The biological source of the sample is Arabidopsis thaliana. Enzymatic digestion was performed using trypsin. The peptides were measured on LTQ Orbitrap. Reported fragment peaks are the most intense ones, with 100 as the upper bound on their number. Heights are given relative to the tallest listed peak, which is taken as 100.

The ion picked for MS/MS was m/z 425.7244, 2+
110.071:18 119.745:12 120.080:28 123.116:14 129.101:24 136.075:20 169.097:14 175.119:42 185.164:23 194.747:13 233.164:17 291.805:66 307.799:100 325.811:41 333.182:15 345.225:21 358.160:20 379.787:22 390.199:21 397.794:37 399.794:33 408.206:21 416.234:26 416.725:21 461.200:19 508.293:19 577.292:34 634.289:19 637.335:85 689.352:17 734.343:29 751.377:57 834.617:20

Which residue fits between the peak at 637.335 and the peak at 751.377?
Observed 114.042, residue mass 114.043, matched to asparagine (N).

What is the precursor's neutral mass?
M = (m/z − 1.00728) × 2 = 849.434 Da.

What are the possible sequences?
VNEYVAR
Estimated probability: 98%

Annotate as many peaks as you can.
637.335 = y5, 751.377 = y6, 175.119 = y1, 734.343 = y6-NH3, 416.725 = precursor-H2O(2+), 345.225 = y3, 136.075 = Imm-Y, 508.293 = y4